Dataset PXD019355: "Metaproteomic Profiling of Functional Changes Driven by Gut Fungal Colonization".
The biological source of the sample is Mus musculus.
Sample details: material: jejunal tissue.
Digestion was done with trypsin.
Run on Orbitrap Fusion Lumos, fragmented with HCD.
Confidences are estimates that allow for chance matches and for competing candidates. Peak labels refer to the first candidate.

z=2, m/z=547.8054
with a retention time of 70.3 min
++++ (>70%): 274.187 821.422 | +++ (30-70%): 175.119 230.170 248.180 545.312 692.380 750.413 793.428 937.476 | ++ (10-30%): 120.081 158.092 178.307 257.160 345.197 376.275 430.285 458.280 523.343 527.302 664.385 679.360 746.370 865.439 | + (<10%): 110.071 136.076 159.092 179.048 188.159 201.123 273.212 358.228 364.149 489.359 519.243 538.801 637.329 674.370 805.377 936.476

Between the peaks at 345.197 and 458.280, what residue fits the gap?
Observed difference: 113.083. Matching residue: leucine or isoleucine (L/I). Residue mass: 113.084.

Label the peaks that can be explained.
y1 +R at 175.119 | y2 +V at 274.187 | y5 +SFE at 637.329 | y6 +L at 750.413 | b1 +(tmt)-D at 345.197 | b2 +L at 458.280 | b3 +S at 545.312 | b4 +F at 692.380 | b5 +E at 821.422 | y1-NH3 at 158.092 | y2-NH3 at 257.160 | b3-H2O at 527.302 | b4-H2O at 674.370 | a2 at 430.285 | a4 at 664.385 | a5 at 793.428 | parent-H2O++ at 538.801 | int LS at 201.123 | int SFE at 364.149 | imm(F) at 120.081 | intact tag at 230.170

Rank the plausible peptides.
(tmt)-DLSFEVR
Estimated probability: 0.99

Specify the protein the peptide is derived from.
ATP-binding cassette sub-family D member 3 (Abcd3, P55096), residues 458 to 464.

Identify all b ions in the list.
b1, b2, b3, b4 and b5.

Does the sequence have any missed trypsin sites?
No missed cleavages.

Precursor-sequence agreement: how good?
The calculated m/z comes out at 547.8058, for an error of -0.7 ppm.